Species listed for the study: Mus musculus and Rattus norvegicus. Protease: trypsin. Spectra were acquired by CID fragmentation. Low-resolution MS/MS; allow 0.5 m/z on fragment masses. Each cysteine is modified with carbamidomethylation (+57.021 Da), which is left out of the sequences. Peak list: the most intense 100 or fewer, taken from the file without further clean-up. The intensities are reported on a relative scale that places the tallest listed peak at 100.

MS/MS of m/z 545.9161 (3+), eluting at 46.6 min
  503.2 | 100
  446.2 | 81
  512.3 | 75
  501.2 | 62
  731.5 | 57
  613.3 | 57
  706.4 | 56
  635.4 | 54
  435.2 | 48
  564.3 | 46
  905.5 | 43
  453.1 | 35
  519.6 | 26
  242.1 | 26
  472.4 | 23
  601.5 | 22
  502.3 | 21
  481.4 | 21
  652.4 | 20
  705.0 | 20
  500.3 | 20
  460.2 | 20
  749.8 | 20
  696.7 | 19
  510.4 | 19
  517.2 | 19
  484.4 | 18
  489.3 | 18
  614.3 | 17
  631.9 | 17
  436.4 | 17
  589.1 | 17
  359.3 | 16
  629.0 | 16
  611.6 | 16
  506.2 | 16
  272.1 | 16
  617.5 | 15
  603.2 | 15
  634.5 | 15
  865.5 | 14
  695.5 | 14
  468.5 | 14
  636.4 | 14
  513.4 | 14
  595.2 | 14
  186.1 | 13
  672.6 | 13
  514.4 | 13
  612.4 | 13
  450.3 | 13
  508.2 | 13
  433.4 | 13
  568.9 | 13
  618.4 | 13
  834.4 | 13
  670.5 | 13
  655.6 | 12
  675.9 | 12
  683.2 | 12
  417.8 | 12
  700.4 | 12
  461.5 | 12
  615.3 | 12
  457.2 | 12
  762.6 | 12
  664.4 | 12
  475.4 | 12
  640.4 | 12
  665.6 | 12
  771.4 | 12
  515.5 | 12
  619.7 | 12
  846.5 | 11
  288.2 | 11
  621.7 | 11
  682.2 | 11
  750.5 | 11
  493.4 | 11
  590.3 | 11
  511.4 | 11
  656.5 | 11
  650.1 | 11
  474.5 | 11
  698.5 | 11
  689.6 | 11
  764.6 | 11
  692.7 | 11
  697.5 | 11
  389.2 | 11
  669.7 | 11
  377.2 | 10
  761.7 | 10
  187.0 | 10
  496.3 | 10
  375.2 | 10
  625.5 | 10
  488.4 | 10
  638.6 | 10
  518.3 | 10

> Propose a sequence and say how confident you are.
SSPPMLSADDAEYPR, 99%

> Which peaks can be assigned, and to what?
512.3 [y9(2+)] | 501.2 [b10(2+)] | 731.5 [y13(2+) or b14(2+)] | 613.3 [b6] | 635.4 [y5] | 435.2 [y3] | 564.3 [y4] | 614.3 [b6 M+1] | 436.4 [y3 M+1] | 272.1 [y2 or b3] | 634.5 [y11(2+)] | 636.4 [y5 M+1] | 433.4 [y7(2+)] | 568.9 [y10(2+)] | 700.4 [b7] | 771.4 [b8]

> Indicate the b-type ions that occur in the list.
b6, b7, b8 and b10.

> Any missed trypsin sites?
Missed sites: 0.

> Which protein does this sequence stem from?
SRC kinase signaling inhibitor 1 (Srcin1, Q9QWI6, Mus musculus), residues 46 to 60 (not unique: other genes encoding it, 2).

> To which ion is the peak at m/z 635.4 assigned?
The peak at m/z 635.4 is y5: the last 5 residues (AEYPR), charge 1+.